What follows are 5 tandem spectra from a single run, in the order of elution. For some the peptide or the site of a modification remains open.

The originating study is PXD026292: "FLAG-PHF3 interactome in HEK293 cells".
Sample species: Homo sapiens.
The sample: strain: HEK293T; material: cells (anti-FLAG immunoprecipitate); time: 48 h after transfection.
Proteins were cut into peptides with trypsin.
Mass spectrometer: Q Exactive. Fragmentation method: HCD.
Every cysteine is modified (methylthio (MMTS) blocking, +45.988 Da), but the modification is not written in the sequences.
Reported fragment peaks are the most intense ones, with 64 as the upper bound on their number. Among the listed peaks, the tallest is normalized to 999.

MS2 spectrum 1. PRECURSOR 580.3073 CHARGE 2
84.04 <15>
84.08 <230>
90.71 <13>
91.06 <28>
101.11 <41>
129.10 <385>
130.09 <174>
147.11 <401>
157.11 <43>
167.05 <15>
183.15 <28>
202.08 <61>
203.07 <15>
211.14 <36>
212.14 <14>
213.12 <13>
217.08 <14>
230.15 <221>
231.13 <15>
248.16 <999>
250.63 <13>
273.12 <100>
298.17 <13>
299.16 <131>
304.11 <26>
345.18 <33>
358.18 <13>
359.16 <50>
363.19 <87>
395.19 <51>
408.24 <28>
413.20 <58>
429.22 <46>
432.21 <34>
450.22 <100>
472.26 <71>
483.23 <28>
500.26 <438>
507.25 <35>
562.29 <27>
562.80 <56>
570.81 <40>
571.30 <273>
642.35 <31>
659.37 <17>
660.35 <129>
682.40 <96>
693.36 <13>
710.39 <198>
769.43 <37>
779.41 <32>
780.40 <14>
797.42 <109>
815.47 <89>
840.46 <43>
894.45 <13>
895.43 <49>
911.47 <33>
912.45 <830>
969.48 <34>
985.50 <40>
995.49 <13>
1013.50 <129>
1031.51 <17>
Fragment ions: y2 at 248.16, b9 at 912.45, b5 at 500.26, y1 at 147.11, y1-18 at 129.10, p-18^2+ at 571.30, imm K-17 at 84.08, y2-18 at 230.15, b7 at 710.39, y1-17 at 130.09, b6^2+ at 299.16, y6 at 660.35, b10 at 1013.50, b8 at 797.42, y4 at 450.22, internal SNA at 273.12, a7 at 682.40, y3 at 363.19, a5 at 472.26, internal SN at 202.08, internal PLSN(+0.98) at 413.20, b9-17 at 895.43, b4 at 429.22, imm K at 101.11, y10-18 at 985.50, a8 at 769.43, internal PL at 211.14, b10^2+ at 507.25, y4-18 at 432.21, y3-18 at 345.18, b8-18 at 779.41, y6-18 at 642.35, internal PL-28 at 183.15, b5-17 at 483.23, internal SN(+0.98)T at 304.11, y2-17 at 231.13, internal SN(+0.98) at 203.07, b8-17 at 780.40, internal N(+0.98)T at 217.08, b3 at 358.18, b10-18 at 995.49, b9-18 at 894.45, internal PLS at 298.17, b7-17 at 693.36, b5^2+ at 250.63
First choice: RSNAAPLSN(+0.98)TK - 99%
Mods: deamidation on N9
Elemental formula: C47H82N16O18
Backbone bonds with an ion: 8 of 10
Residues the ladder does not order: R1-N3

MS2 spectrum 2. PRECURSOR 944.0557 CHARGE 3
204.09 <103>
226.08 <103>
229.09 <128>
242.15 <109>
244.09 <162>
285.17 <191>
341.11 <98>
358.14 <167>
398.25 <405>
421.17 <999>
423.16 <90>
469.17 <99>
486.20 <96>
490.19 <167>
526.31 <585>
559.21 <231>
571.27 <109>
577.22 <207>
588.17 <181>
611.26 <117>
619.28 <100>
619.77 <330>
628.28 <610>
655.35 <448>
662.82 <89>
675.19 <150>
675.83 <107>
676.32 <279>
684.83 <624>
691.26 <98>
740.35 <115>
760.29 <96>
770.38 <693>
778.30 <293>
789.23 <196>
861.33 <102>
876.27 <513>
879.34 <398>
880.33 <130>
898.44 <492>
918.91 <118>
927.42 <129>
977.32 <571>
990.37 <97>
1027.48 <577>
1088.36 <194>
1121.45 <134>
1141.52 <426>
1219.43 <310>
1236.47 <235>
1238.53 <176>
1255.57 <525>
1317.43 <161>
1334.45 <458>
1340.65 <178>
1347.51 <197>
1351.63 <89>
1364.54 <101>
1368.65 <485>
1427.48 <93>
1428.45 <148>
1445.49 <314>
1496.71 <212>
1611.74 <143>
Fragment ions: y3 at 421.17, b6 at 770.38, b11^2+ at 684.83, b10^2+ at 628.28, b4 at 526.31, b8 at 1027.48, y8 at 977.32, b10 at 1255.57, y7 at 876.27, b7 at 898.44, b11 at 1368.65, y11 at 1334.45, b5 at 655.35, b9 at 1141.52, b3 at 398.25, y8-98 at 879.34, b10-17^2+ at 619.77, y12-17 at 1445.49, y10 at 1219.43, y7-98 at 778.30, b11-17^2+ at 676.32, y11-98 at 1236.47, b12 at 1496.71, y5-98 at 577.22, y6 at 789.23, y9-17 at 1088.36, b2 at 285.17, y4 at 588.17, a11 at 1340.65, b10-17 at 1238.53, internal ENN at 358.14, y4-98 at 490.19, internal DQ at 244.09, y11-17 at 1317.43, y5 at 675.19, b13 at 1611.74, y10-98 at 1121.45, b15^2+ at 927.42, internal NN at 229.09, b15-17^2+ at 918.91, b12-17^2+ at 740.35, internal QL at 242.15, b11-18^2+ at 675.83, y12-98 at 1364.54, b10-18^2+ at 619.28, y6-98 at 691.26, internal QENN at 486.20, b11-17 at 1351.63
First choice: RQLQEDQENNLQDNQTSNSS(+79.97)PCR - 99%
Mods: phosphorylation on S20
Elemental formula: C105H173N38O48PS2
Backbone bonds with an ion: 18 of 22
Residues the ladder does not order: R1-Q2, N14-Q15, P21-R23

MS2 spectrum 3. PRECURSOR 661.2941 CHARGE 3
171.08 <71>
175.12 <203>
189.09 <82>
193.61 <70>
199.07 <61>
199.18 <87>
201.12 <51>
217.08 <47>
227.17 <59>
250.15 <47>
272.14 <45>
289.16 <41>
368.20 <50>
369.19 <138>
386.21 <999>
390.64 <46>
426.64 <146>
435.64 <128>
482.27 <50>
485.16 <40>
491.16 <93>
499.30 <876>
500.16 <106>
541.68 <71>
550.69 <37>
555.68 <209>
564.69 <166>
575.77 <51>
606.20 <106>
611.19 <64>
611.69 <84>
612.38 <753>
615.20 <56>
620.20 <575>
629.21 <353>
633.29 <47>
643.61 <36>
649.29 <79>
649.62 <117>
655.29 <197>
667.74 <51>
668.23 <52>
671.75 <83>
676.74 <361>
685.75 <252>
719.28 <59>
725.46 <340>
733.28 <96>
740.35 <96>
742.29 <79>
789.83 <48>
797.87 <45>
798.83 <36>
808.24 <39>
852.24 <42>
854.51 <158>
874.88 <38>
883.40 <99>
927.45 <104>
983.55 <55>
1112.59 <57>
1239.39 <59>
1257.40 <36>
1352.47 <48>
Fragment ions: y3 at 386.21, y4 at 499.30, y5 at 612.38, y6 at 725.46, y1 at 175.12, p-18^3+ at 655.29, y7 at 854.51, y3-17 at 369.19, y15^2+ at 883.40, y12^2+ at 740.35, internal LI-28 at 199.18, a2 at 189.09, y3^2+ at 193.61, b2-18 at 199.07, b11-18 at 1239.39, internal LI at 227.17, y9 at 1112.59, y8 at 983.55, y4-17 at 482.27, y3-18 at 368.20, b12-18 at 1352.47, b2 at 217.08, y4^2+ at 250.15, y10^2+ at 633.29, y13^2+ at 797.87, y2-17 at 272.14, y2 at 289.16, b5-18 at 485.16, y15-17^2+ at 874.88, b11 at 1257.40
First choice: ESGNDTIDEEELILPNR + a calcium ion in place of two protons (+37.947 Da) (site open) - 90%

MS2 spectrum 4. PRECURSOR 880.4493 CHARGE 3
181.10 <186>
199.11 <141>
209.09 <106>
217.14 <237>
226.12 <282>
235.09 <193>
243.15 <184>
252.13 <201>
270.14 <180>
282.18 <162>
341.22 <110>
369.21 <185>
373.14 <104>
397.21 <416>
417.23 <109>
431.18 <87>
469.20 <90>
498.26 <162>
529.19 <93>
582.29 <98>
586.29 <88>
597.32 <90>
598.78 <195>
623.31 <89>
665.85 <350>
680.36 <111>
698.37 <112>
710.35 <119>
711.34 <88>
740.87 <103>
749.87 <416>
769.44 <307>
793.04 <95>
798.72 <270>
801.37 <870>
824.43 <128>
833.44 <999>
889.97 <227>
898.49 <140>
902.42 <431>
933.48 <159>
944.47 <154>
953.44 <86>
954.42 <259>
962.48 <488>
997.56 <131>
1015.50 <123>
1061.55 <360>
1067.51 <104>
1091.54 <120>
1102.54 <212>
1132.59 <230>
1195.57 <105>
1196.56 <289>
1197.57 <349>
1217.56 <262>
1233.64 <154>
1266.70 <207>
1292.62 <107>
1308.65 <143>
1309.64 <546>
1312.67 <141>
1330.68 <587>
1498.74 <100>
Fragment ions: y7 at 833.44, y12 at 1330.68, b11 at 1309.64, y8 at 962.48, internal AVEP at 397.21, y9 at 1061.55, y12^2+ at 665.85, b10 iso1 at 1197.57, y7-64 at 769.44, b10 at 1196.56, b2-17 at 226.12, y10 at 1132.59, y12-64 at 1266.70, internal PTA-18 at 252.13, b10^2+ at 598.78, internal PTAV at 369.21, b2 at 243.15, internal PTA at 270.14, internal PTAVE at 498.26, y11 at 1233.64, y8-18 at 944.47, y8-64 at 898.49, y9-64 at 997.56, b7 at 824.43, internal PQQN(+0.98)LQ at 710.35, y7^2+ at 417.23, b11-17 at 1292.62, internal QED at 373.14, internal PQQN(+0.98)L at 582.29, internal PQQN(+0.98) at 469.20, y5 at 623.31, internal PLM(+15.99)EV at 586.29, b6 at 711.34
First choice: NKPQQN(+0.98)LQEDLPTAVEPLM(+15.99)EVTK - 65%; NKPQQ(+0.98)NLQEDLPTAVEPLM(+15.99)EVTK - 15%; NKPQ(+0.98)QNLQEDLPTAVEPLM(+15.99)EVTK - 15%
The fragments leave the site open.

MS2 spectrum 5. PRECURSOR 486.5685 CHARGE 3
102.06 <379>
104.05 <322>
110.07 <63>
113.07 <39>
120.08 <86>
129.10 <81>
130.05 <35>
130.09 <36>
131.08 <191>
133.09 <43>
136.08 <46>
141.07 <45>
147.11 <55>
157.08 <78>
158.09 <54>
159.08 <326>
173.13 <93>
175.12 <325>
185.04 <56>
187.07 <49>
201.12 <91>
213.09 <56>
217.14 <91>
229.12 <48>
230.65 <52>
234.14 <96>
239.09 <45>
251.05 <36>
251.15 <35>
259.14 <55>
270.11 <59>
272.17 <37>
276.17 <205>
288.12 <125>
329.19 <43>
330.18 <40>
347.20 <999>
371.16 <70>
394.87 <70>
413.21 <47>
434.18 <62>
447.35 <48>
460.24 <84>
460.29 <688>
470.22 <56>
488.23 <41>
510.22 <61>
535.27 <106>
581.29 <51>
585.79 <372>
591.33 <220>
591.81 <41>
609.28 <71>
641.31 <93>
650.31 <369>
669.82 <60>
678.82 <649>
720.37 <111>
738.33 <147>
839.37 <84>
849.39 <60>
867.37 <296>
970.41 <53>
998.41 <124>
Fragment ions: y3 at 347.20, y4 at 460.29, y12^2+ at 678.82, imm E at 102.06, y10^2+ at 585.79, y11^2+ at 650.31, b2 at 159.08, y1 at 175.12, imm M at 104.05, b8 at 867.37, y5 at 591.33, y2 at 276.17, a2 at 131.08, b7 at 738.33, b3 at 288.12, b9 at 998.41, y6 at 720.37, y9^2+ at 535.27, internal TV-28 at 173.13, y11-18^2+ at 641.31, internal TV at 201.12, a8 at 839.37, a5 at 460.24, b4-18 at 371.16, y12-18^2+ at 669.82, b3-18 at 270.11, b5-18 at 470.22, y2-17 at 259.14, y1-17 at 158.09, a9 at 970.41, y4^2+ at 230.65, internal GE at 187.07, b2-18 at 141.07, y3-18 at 329.19, b5 at 488.23, y3-17 at 330.18
First choice: TGETVVEEMIATR, carrying a sodium ion in place of a proton (+21.982 Da) at an undetermined site - 90%